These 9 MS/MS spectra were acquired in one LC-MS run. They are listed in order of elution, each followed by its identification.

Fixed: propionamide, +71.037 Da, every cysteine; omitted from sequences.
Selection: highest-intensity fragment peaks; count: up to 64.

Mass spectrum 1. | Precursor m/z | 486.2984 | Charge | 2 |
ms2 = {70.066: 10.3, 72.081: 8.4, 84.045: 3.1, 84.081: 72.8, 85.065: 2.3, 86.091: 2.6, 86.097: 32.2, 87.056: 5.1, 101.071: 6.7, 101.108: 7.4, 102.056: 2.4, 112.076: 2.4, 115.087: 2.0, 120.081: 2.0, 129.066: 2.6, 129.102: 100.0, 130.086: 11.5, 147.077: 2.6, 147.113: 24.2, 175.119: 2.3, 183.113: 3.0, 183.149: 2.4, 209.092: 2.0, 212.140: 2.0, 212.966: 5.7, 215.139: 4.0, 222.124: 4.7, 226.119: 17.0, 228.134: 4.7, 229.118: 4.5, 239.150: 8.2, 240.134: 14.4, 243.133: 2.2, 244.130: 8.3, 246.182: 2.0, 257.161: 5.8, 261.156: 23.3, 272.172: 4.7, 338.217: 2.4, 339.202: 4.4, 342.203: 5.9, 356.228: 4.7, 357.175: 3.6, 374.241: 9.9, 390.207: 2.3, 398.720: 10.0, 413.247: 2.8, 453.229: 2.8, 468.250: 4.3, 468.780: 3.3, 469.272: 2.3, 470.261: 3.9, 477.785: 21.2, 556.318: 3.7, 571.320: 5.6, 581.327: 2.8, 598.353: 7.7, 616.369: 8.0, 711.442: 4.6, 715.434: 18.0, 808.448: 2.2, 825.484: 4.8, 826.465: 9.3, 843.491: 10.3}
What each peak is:
147.11 y1 +K
261.16 y2 +N
374.24 y3 +L
616.37 y5 +EI
715.43 y6 +V
843.49 y7 +Q
257.16 b2 +KQ
356.23 b3 +V
598.35 b5 +EI
711.44 b6 +L
825.48 b7 +N
413.25 b7²⁺
129.10 y1-H2O
130.09 y1-NH3
244.13 y2-NH3
826.47 y7-NH3
239.15 b2-H2O
240.13 b2-NH3
338.22 b3-H2O
339.20 b3-NH3
468.25 b4-NH3
581.33 b5-NH3
808.45 b7-NH3
101.11 a1
477.79 parent-NH3²⁺
215.14 int. EI-CO
228.13 int. QV
229.12 int. VE
243.13 int. EI
342.20 int. VEI
357.18 int. QVE
470.26 int. QVEI
72.08 V immonium
84.05 E-H2O immonium
84.08 K-NH3 immonium
86.10 L/I immonium
87.06 N immonium
101.07 Q immonium
102.06 E immonium
Interpretation: KQVEILNK - 99%
PTMs: none; Monoisotopic mass: 970.5811 Da; Backbone bonds with an ion: 6 of 7

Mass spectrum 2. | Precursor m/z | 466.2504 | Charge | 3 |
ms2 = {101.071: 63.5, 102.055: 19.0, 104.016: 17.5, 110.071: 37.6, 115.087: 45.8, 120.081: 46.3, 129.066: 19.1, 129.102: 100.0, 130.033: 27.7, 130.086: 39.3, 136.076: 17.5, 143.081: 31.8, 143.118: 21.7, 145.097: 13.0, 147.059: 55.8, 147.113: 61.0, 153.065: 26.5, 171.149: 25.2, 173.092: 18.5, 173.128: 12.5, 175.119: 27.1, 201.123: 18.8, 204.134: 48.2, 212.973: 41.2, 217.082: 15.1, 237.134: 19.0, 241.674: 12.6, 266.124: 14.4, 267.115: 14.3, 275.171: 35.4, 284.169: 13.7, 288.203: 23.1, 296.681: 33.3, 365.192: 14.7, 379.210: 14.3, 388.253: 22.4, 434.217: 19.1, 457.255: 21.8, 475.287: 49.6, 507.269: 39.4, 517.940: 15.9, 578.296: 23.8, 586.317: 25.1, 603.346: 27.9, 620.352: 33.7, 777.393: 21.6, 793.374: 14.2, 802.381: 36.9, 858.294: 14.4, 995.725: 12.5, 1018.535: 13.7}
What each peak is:
147.11 y1 +K
204.13 y2 +G
275.17 y3 +A
388.25 y4 +L
475.29 y5 +S
603.35 y6 +Q
777.39 y7 +C
1018.54 y9 +QL
578.30 y10²⁺ +H
143.08 b2 +AA
379.21 b4 +VH
507.27 b5 +Q
620.35 b6 +L
129.10 y1-H2O
130.09 y1-NH3
586.32 y6-NH3
115.09 a2
365.19 int. VHQ
101.07 Q immonium
110.07 H immonium
Interpretation: AAVHQLCQSLAGK - 99%
PTMs: only the fixed ones; Monoisotopic mass: 1395.7293 Da; Backbone bonds with an ion: 11 of 12; Protein: Dihydropteridine reductase (QDPR, Q3T0Z7); Protein positions: 153-165; Organism: Bos taurus

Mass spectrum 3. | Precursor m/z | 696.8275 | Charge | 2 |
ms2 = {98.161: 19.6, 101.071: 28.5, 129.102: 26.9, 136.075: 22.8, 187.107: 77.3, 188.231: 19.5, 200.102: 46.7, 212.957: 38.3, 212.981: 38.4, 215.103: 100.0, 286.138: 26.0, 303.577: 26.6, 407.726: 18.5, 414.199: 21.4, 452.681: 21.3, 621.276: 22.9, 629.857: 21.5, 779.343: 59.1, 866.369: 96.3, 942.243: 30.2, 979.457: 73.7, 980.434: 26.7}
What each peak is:
621.28 y5
779.34 y7 +GT
866.37 y8 +S
979.46 y9 +L
215.10 b2 +DV
286.14 b3 +A
414.20 b4 +Q
129.10 y1-H2O
187.11 a2
200.10 int. AQ
101.07 Q immonium
Interpretation: DVAQLSGTSEEEK - 99%
PTMs: none; Monoisotopic mass: 1391.6416 Da; Backbone bonds with an ion: 6 of 12

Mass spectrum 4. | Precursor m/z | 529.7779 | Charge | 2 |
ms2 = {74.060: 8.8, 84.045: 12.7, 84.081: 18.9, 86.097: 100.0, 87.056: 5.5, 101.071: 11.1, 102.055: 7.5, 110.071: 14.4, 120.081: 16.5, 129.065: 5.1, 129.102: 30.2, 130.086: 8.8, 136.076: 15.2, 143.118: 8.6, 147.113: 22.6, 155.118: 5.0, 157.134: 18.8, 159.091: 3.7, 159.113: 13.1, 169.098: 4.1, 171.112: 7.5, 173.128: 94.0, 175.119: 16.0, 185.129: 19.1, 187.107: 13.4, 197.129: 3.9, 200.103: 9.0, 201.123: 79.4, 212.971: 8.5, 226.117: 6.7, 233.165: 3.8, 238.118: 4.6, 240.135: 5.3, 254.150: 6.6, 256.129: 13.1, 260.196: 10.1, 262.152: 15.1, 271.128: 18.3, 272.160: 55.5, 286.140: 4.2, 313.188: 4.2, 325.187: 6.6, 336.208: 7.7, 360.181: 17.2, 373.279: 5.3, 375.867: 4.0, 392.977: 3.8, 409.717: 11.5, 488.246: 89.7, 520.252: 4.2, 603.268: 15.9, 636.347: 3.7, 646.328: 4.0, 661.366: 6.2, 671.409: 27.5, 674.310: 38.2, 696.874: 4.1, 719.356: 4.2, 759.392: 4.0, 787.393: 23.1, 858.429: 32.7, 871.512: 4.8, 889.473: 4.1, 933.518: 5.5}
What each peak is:
175.12 y1 +R
262.15 y2 +S
488.25 y4 +PE
603.27 y5 +D
674.31 y6 +A
787.39 y7 +L
858.43 y8 +A
201.12 b2 +SL
272.16 b3 +A
254.15 b3-H2O
173.13 a2
157.13 int. LA-CO
185.13 int. LA
84.05 E-H2O immonium
86.10 L/I immonium
102.06 E immonium
Interpretation: SLALADPESR - 99%
PTMs: none; Monoisotopic mass: 1057.5404 Da; Backbone bonds with an ion: 7 of 9; Protein: Syntrophin beta 1 (SNTB1, F1MDV3); Protein positions: 236-245; Organism: Bos taurus

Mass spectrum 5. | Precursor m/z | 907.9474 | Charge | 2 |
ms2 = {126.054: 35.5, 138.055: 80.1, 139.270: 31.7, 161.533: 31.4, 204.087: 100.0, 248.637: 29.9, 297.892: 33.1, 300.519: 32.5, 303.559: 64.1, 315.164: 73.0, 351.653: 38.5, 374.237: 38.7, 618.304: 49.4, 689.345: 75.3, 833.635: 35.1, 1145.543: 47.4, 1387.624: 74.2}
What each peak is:
374.24 y3 +NLK
618.30 y5 +ED
689.35 y6 +A
1145.54 y10
1387.62 y12 +NQ
315.16 b3 +LSN
Interpretation: LSNLNQDNNLAEDNLK - 90%
PTMs: none; Monoisotopic mass: 1813.8806 Da; Backbone bonds with an ion: 6 of 15

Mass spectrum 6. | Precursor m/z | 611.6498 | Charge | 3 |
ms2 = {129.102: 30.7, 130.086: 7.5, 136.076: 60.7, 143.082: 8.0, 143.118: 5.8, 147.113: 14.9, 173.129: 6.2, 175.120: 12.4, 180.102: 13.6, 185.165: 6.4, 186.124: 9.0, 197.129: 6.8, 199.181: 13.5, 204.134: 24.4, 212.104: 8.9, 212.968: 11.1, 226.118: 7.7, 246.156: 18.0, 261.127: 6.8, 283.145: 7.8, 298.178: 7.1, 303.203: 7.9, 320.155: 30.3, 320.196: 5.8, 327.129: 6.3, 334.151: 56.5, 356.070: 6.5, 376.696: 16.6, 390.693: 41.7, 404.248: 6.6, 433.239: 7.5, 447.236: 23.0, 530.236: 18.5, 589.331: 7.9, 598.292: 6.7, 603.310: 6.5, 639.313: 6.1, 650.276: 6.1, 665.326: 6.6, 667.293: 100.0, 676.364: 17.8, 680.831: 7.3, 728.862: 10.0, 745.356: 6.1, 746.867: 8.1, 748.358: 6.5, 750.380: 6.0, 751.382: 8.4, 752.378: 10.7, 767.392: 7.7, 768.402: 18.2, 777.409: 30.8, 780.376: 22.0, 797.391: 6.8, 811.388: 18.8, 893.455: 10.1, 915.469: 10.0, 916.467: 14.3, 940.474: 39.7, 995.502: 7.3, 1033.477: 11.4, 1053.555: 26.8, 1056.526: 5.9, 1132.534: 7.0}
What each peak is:
147.11 y1 +K
204.13 y2 +G
303.20 y3 +V
404.25 y4 +T
676.36 y7 +GNT
777.41 y8 +T
940.47 y9 +Y
1053.56 y10 +L
530.24 b4
667.29 b5 +H
334.15 b5²⁺
780.38 b6 +I
390.69 b6²⁺
893.46 b7 +L
447.24 b7²⁺
1056.53 b8 +Y
129.10 y1-H2O
130.09 y1-NH3
186.12 y2-H2O
136.08 Y immonium
Interpretation: (-17.03)-QRFDHILYTGNTTVGK - 99%
PTMs: cyclisation to pyroglutamate on the N-terminus; Monoisotopic mass: 1831.9217 Da; Backbone bonds with an ion: 10 of 15; Protein: Aldehyde dehydrogenase family 3 member A2 (ALDH3A2, A0A3Q1LJ52); Protein positions: 221-236; Organism: Bos taurus

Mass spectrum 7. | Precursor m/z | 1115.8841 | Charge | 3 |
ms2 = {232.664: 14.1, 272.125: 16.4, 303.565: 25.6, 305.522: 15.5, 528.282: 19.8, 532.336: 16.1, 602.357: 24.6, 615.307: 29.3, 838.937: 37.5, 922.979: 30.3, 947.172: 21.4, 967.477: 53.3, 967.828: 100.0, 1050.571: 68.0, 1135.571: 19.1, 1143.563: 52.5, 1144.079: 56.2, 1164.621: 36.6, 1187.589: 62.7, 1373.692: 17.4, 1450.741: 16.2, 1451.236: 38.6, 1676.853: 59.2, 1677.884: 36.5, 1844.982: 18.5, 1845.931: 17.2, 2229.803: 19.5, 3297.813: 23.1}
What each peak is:
602.36 y5
1050.57 y9
1164.62 y10 +N
1676.85 y16
838.94 y16²⁺
1844.98 y18 +PA
922.98 y18²⁺
1143.56 y22²⁺
1373.69 y26²⁺
1450.74 y28²⁺ +PG
272.13 b3 +AEA
528.28 int. PGPYL
1451.24 y28²⁺+i
Interpretation: AEASSPGPYLSPETNPAPSASAVNPHVDLTNVR - 90%
PTMs: none; Monoisotopic mass: 3344.6273 Da; Backbone bonds with an ion: 9 of 32; Protein: Zona occludens protein 1 (TJP1, A0AAA9S4Y0); Protein positions: 1015-1047; Organism: Bos taurus

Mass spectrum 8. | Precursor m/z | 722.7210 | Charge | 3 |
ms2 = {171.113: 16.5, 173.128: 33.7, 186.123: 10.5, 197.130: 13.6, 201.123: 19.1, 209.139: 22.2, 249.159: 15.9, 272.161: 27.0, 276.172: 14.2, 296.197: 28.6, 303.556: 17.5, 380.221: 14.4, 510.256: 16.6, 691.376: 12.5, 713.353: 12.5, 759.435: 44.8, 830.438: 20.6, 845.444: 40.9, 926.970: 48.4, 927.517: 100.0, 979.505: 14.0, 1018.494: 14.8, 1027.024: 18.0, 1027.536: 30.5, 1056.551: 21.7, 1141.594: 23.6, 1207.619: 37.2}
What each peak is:
759.44 y7
380.22 y7²⁺
927.52 y9 +PA
1056.55 y10 +E
845.44 y16²⁺
926.97 y17²⁺ +Y
1027.02 y19²⁺ +SL
201.12 b2 +LS
296.20 b3-H2O
173.13 a2
276.17 int. FK
Interpretation: LSLYGTAEFKEPAPSLTVSR - 90%
PTMs: none; Monoisotopic mass: 2165.1368 Da; Backbone bonds with an ion: 7 of 19; Protein: MISP family member 3 (MISP3, A0ABI0P2J1); Protein positions: 173-192; Organism: Bos taurus

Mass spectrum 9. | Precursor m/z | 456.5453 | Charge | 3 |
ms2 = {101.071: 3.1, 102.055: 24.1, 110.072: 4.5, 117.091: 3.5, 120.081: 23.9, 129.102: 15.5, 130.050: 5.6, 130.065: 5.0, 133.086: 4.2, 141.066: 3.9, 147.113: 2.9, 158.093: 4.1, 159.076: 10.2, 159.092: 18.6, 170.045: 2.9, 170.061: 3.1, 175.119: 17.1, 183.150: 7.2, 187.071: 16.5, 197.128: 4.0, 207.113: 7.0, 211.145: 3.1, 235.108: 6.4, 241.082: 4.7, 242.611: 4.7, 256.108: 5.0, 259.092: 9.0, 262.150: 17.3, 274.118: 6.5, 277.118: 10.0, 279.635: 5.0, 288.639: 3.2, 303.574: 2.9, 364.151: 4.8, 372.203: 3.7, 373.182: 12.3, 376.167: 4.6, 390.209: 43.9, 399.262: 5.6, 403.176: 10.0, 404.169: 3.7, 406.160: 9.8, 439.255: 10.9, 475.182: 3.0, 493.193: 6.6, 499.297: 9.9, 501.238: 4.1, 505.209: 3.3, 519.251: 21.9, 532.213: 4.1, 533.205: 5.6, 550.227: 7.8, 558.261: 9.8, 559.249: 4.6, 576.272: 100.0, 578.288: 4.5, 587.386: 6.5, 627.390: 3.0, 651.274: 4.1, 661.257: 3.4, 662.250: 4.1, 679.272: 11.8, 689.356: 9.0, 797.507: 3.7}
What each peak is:
175.12 y1 +R
262.15 y2 +S
390.21 y3 +Q
519.25 y4 +E
576.27 y5 +G
288.64 y5²⁺
689.36 y6 +L
274.12 b2 +WS
550.23 b4 +FE
679.27 b5 +E
158.09 y1-NH3
373.18 y3-NH3
501.24 y4-H2O
558.26 y5-H2O
559.25 y5-NH3
279.64 y5-H2O²⁺
256.11 b2-H2O
403.18 b3-H2O
532.21 b4-H2O
661.26 b5-H2O
651.27 a5
159.08 int. GE-CO
187.07 int. GE
207.11 int. SF-CO
235.11 int. SF
241.08 int. EE-H2O
259.09 int. EE
277.12 int. FE
364.15 int. SFE
406.16 int. FEE
493.19 int. SFEE
101.07 Q immonium
102.06 E immonium
120.08 F immonium
159.09 W immonium
Interpretation: WSFEELGEQSR - 99%
PTMs: none; Monoisotopic mass: 1366.6153 Da; Backbone bonds with an ion: 8 of 10; Protein: medium-chain acyl-CoA ligase (ACSM5, E1BHV3); Protein positions: 90-100; Organism: Bos taurus

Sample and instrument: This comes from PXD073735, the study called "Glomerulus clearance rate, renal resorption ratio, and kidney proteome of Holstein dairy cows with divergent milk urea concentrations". Sample: Bos taurus. Kidney cortex and medulla powder was lysed, separated by SDS-PAGE, and each lane cut into 10 slices for in-gel trypsin digestion. Peptides were run on EASY-nLC 1200 C18 nanoLC with a Q Exactive HF Orbitrap; slice data merged per animal. Sample details: strain: German Holstein; material: kidney cortex and medulla; medium: total mixed ration, 15% crude protein. Protease for the digest: trypsin. MS instrument: Q Exactive HF.